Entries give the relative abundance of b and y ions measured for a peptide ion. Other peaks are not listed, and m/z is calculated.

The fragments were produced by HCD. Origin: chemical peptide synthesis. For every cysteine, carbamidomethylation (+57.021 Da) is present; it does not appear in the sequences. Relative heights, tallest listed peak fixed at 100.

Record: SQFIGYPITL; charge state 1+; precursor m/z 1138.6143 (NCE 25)
  Masse 216.098, Int. 6 "b2"
  Masse 233.150, Int. 6 "y2"
  Masse 346.234, Int. 1 "y3"
  Masse 363.166, Int. 14 "b3"
  Masse 443.286, Int. 100 "y4"
  Masse 476.250, Int. 6 "b4"
  Masse 533.272, Int. 11 "b5"
  Masse 606.350, Int. 15 "y5"
  Masse 663.371, Int. 11 "y6"
  Masse 696.335, Int. 40 "b6"
  Masse 776.455, Int. 6 "y7"
  Masse 793.388, Int. 6 "b7"
  Masse 906.472, Int. 9 "b8"
  Masse 923.524, Int. 6 "y8"
  Masse 1007.520, Int. 6 "b9"

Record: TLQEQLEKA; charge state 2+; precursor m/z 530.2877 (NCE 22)
  Masse 215.139, Int. 46 "b2"
  Masse 218.150, Int. 21 "y2"
  Masse 343.198, Int. 10 "b3"
  Masse 347.193, Int. 8 "y3"
  Masse 423.222, Int. 34 "y7++"
  Masse 460.277, Int. 6 "y4"
  Masse 472.240, Int. 4 "b4"
  Masse 479.764, Int. 9 "y8++"
  Masse 485.764, Int. 10 "b8++"
  Masse 588.335, Int. 7 "y5"
  Masse 600.299, Int. 6 "b5"
  Masse 713.383, Int. 6 "b6"
  Masse 717.378, Int. 30 "y6"
  Masse 842.425, Int. 22 "b7"
  Masse 845.436, Int. 100 "y7"
  Masse 958.520, Int. 2 "y8"

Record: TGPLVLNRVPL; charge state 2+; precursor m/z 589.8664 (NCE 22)
  Masse 132.102, Int. 3 "y1"
  Masse 229.155, Int. 92 "y2"
  Masse 256.129, Int. 2 "b3"
  Masse 328.223, Int. 3 "y3"
  Masse 369.213, Int. 7 "b4"
  Masse 426.259, Int. 7 "b8++"
  Masse 462.305, Int. 4 "y8++"
  Masse 468.282, Int. 19 "b5"
  Masse 475.793, Int. 23 "b9++"
  Masse 484.324, Int. 5 "y4"
  Masse 510.832, Int. 32 "y9++"
  Masse 524.319, Int. 8 "b10++"
  Masse 539.343, Int. 2 "y10++"
  Masse 581.366, Int. 14 "b6"
  Masse 598.367, Int. 19 "y5"
  Masse 695.409, Int. 3 "b7"
  Masse 711.451, Int. 32 "y6"
  Masse 810.520, Int. 13 "y7"
  Masse 851.510, Int. 5 "b8"
  Masse 923.604, Int. 2 "y8"
  Masse 950.578, Int. 100 "b9"

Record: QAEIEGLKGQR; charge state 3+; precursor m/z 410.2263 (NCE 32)
  Masse 175.119, Int. 52 "y1"
  Masse 200.103, Int. 8 "b2"
  Masse 244.651, Int. 7 "y4++"
  Masse 303.178, Int. 9 "y2"
  Masse 329.146, Int. 7 "b3"
  Masse 329.703, Int. 20 "y6++"
  Masse 360.199, Int. 100 "y3"
  Masse 394.225, Int. 40 "y7++"
  Masse 488.294, Int. 66 "y4"
  Masse 601.378, Int. 15 "y5"
  Masse 658.399, Int. 63 "y6"
  Masse 787.442, Int. 69 "y7"

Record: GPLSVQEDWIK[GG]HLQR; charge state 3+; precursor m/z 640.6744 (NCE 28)
  Masse 155.081, Int. 30 "b2"
  Masse 175.119, Int. 3 "y1"
  Masse 268.166, Int. 9 "b3"
  Masse 303.178, Int. 4 "y2"
  Masse 355.198, Int. 5 "b4"
  Masse 398.233, Int. 3 "y5++"
  Masse 416.262, Int. 5 "y3"
  Masse 454.266, Int. 2 "b5"
  Masse 454.775, Int. 2 "y6++"
  Masse 547.815, Int. 4 "y7++"
  Masse 553.320, Int. 12 "y4"
  Masse 605.328, Int. 5 "y8++"
  Masse 669.849, Int. 10 "y9++"
  Masse 733.879, Int. 28 "y10++"
  Masse 783.413, Int. 31 "y11++"
  Masse 795.458, Int. 14 "y5"
  Masse 826.929, Int. 100 "y12++"
  Masse 873.452, Int. 2 "b14++"
  Masse 883.471, Int. 46 "y13++"
  Masse 908.542, Int. 5 "y6"
  Masse 1094.622, Int. 4 "y7"
  Masse 1209.649, Int. 4 "y8"
  Masse 1338.691, Int. 2 "y9"

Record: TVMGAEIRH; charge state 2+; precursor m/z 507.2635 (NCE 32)
  Masse 156.077, Int. 6 "y1"
  Masse 201.123, Int. 39 "b2"
  Masse 312.178, Int. 3 "y2"
  Masse 313.174, Int. 3 "y5++"
  Masse 341.685, Int. 6 "y6++"
  Masse 407.205, Int. 21 "y7++"
  Masse 425.262, Int. 11 "y3"
  Masse 456.740, Int. 2 "y8++"
  Masse 554.305, Int. 9 "y4"
  Masse 625.342, Int. 9 "y5"
  Masse 682.363, Int. 57 "y6"
  Masse 813.404, Int. 100 "y7"
  Masse 858.450, Int. 3 "b8"

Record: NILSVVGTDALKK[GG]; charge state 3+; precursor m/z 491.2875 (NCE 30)
  Masse 131.081, Int. 3 "y1++"
  Masse 228.134, Int. 72 "b2"
  Masse 261.156, Int. 14 "y1"
  Masse 341.218, Int. 22 "b3"
  Masse 389.251, Int. 35 "y2"
  Masse 423.738, Int. 3 "y7++"
  Masse 428.250, Int. 6 "b4"
  Masse 473.272, Int. 11 "y8++"
  Masse 502.335, Int. 21 "y3"
  Masse 522.806, Int. 4 "y9++"
  Masse 527.319, Int. 2 "b5"
  Masse 573.372, Int. 20 "y4"
  Masse 606.353, Int. 9 "b12++"
  Masse 622.864, Int. 5 "y11++"
  Masse 626.387, Int. 2 "b6"
  Masse 688.399, Int. 33 "y5"
  Masse 789.446, Int. 28 "y6"
  Masse 846.468, Int. 100 "y7"
  Masse 945.536, Int. 48 "y8"
  Masse 1044.605, Int. 6 "y9"
  Masse 1131.637, Int. 5 "y10"

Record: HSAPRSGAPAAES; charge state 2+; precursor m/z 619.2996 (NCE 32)
  Masse 106.050, Int. 2 "y1"
  Masse 225.098, Int. 46 "b2"
  Masse 235.092, Int. 7 "y2"
  Masse 296.135, Int. 12 "b3"
  Masse 306.130, Int. 2 "y3"
  Masse 382.694, Int. 5 "b8++"
  Masse 431.220, Int. 7 "b9++"
  Masse 466.738, Int. 37 "b10++"
  Masse 474.219, Int. 17 "y5"
  Masse 502.257, Int. 68 "b11++"
  Masse 566.778, Int. 100 "b12++"
  Masse 764.380, Int. 34 "b8"
  Masse 932.470, Int. 17 "b10"
  Masse 942.464, Int. 27 "y10"
  Masse 1003.507, Int. 24 "b11"
  Masse 1013.501, Int. 34 "y11"
  Masse 1100.533, Int. 41 "y12"
  Masse 1132.549, Int. 2 "b12"

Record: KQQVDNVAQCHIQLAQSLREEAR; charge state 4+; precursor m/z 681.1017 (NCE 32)
  Masse 175.119, Int. 36 "y1"
  Masse 246.156, Int. 80 "y2"
  Masse 257.161, Int. 20 "b2"
  Masse 357.182, Int. 8 "b6++"
  Masse 375.199, Int. 8 "y3"
  Masse 385.219, Int. 12 "b3"
  Masse 406.717, Int. 8 "b7++"
  Masse 442.235, Int. 4 "b8++"
  Masse 484.288, Int. 8 "b4"
  Masse 504.241, Int. 4 "y4"
  Masse 517.618, Int. 20 "y13+++"
  Masse 530.281, Int. 20 "y9++"
  Masse 570.962, Int. 20 "y14+++"
  Masse 586.823, Int. 24 "y10++"
  Masse 599.315, Int. 12 "b5"
  Masse 613.648, Int. 12 "y15+++"
  Masse 637.327, Int. 48 "y16+++"
  Masse 650.852, Int. 100 "y11++"
  Masse 654.809, Int. 16 "b11++"
  Masse 660.342, Int. 4 "y5"
  Masse 670.350, Int. 20 "y17+++"
  Masse 707.394, Int. 92 "y12++"
  Masse 711.351, Int. 8 "b12++"
  Masse 713.358, Int. 24 "b6"
  Masse 746.706, Int. 32 "y19+++"
  Masse 775.381, Int. 8 "b13++"
  Masse 775.924, Int. 68 "y13++"
  Masse 779.729, Int. 20 "y20+++"
  Masse 812.426, Int. 16 "b7"
  Masse 822.415, Int. 12 "y21+++"
  Masse 826.084, Int. 8 "b21+++"
  Masse 855.939, Int. 64 "y14++"
  Masse 865.102, Int. 4 "y22+++"
  Masse 883.463, Int. 12 "b8"
  Masse 919.968, Int. 44 "y15++"
  Masse 955.487, Int. 80 "y16++"
  Masse 1005.021, Int. 8 "y17++"
  Masse 1011.522, Int. 4 "b9"
  Masse 1062.042, Int. 8 "y18++"
  Masse 1119.556, Int. 20 "y19++"
  Masse 1169.090, Int. 8 "y20++"
  Masse 1171.552, Int. 4 "b10"